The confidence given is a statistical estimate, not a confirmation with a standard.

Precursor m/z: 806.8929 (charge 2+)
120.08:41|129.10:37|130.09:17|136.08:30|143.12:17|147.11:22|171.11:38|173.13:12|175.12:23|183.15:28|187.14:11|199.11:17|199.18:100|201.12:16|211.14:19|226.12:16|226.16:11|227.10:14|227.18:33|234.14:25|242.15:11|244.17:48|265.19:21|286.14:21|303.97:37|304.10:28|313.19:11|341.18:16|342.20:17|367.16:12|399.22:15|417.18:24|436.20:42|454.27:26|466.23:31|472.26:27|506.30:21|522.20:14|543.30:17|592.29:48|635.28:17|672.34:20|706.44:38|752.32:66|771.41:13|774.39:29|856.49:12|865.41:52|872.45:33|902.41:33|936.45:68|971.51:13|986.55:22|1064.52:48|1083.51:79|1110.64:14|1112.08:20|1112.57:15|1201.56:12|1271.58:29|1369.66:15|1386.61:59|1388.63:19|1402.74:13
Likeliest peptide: ILDGMFAIC(cam)GVSDSK
Assignment confidence: 99%
Mods: carbamidomethylation on C9
Theoretical neutral mass: 1611.7637 Da
Error: +4.7 ppm
Share of listed intensity explained: 47%
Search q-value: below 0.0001
Neutral mass: 1611.771 Da
Stretches of unproven order: G10-V11, S12-D13
What each peak is: 120.08 is Imm-F; 129.10 is y1-H2O; 130.09 is y1-NH3; 147.11 is y1; 199.18 is a2; 227.18 is b2; 234.14 is y2; 286.14 is internal LDG; 304.10 is internal DGM; 342.20 is b3; 399.22 is b4; 417.18 is internal LDGM; 436.20 is y4; 592.29 is y6; 752.32 is y7; 865.41 is y8; 936.45 is y9; 1083.51 is y10; 1271.58 is y12; 1386.61 is y13

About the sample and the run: Taxonomy: Homo sapiens. Sample details: strain: RD cell line; EV-A71 strain H; material: cells; medium: DMEM with 2% FBS; treatment: EV-A71 infection + vehicle (PBS); dose: MOI 0.01; time: 24 h. The protease used was trypsin. These are HCD spectra acquired on Q Exactive HF.